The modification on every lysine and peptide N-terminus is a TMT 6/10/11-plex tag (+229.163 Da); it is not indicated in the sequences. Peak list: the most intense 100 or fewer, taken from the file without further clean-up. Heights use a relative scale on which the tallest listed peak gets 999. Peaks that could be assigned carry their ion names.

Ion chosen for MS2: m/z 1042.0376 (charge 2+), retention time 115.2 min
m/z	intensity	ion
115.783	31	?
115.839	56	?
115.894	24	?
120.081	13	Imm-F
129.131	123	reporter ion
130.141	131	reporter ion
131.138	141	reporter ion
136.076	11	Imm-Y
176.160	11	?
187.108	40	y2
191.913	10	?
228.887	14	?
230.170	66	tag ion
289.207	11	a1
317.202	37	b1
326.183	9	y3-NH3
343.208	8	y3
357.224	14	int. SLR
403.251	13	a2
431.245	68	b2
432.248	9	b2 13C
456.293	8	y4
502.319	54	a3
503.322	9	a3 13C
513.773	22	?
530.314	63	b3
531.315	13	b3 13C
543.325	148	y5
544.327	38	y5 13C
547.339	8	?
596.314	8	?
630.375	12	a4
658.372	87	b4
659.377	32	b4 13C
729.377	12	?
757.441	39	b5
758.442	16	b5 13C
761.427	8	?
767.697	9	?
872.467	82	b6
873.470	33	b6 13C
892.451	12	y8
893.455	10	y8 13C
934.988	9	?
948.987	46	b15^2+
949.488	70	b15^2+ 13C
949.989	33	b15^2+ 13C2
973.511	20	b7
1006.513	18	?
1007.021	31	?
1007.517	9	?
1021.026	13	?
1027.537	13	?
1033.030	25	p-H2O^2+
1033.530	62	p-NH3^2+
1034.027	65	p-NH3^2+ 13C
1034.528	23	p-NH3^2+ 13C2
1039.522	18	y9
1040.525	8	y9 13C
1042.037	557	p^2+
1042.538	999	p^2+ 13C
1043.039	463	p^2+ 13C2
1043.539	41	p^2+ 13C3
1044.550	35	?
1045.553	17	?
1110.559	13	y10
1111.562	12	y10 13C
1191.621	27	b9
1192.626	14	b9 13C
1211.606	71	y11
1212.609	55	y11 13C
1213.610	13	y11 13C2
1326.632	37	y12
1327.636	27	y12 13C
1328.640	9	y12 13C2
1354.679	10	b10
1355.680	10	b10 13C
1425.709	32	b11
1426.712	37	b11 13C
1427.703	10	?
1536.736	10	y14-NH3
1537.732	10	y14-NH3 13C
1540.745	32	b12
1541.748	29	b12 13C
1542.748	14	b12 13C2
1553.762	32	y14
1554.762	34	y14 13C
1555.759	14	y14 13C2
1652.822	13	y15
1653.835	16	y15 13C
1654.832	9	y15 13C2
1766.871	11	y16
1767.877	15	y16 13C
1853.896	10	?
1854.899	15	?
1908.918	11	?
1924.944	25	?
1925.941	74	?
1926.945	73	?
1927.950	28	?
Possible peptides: {"SNVQVDTAFYADSLRPA": "99%"}
Chemical formula: C89[13C]4H144N23[15N]O30 | Calculated mass: 2082.0585 Da | Error: +1.0 ppm | Matched intensity: 88% | Bonds covered: 15 of 16 | Neutral mass: 2082.061 Da | Order not fixed by the main ion series: P16-A17

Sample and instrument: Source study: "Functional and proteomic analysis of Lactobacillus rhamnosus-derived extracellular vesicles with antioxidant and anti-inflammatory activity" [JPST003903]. The origin of the sample is Lacticaseibacillus rhamnosus. Protease for the digest: trypsin. These are HCD spectra.